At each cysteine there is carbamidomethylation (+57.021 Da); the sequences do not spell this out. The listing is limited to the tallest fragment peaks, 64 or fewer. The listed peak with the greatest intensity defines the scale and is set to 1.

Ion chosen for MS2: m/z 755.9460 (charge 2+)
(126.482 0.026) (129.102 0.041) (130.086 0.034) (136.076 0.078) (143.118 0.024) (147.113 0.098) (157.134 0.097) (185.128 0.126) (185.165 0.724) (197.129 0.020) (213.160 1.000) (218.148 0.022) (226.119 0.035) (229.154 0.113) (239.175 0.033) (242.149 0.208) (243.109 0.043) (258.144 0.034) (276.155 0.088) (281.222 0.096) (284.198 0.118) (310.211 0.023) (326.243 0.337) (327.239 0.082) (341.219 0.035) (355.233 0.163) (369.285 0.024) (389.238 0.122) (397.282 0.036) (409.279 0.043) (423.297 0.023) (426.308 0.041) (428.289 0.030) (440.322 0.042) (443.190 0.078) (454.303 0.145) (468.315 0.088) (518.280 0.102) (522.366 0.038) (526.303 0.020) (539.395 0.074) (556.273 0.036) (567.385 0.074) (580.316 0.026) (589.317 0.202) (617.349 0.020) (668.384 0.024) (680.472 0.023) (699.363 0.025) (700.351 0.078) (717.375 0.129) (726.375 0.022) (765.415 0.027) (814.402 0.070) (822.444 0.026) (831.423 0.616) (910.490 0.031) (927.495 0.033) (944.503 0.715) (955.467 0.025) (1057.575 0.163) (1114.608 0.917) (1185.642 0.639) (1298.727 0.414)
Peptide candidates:
#1 LVLAGLLNQAEIEK, probability 0.99
Formula: C68H119N17O21; Error: +0.5 ppm; Share of listed intensity explained: 84%; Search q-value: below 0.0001; Source protein: GS1 protein (SMACR_03751, A0A8S8ZME0); Precursor neutral mass: 1509.877 Da
Assigned peaks:
147.113 y1
276.155 y2
389.238 y3
518.280 y4
589.317 y5
717.375 y6
831.423 y7
944.503 y8
1114.608 y10
1185.642 y11
1298.727 y12
213.160 b2
326.243 b3
397.282 b4
454.303 b5
567.385 b6
680.472 b7
129.102 y1-H2O
130.086 y1-NH3
258.144 y2-H2O
699.363 y6-H2O
700.351 y6-NH3
185.165 a2
369.285 a4
426.308 a5
157.134 internal LA-CO
185.128 internal LA
242.149 internal LAG
243.109 internal NQ
284.198 internal VLA
341.219 internal LLN
355.233 internal LAGL
443.190 internal NQAE

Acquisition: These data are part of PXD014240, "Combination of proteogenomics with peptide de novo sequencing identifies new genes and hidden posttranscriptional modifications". Sample: Sordaria macrospora. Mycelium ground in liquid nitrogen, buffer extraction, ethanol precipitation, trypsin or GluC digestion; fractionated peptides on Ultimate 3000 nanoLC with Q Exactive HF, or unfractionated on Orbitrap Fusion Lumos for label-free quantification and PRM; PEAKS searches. Cleaved with trypsin.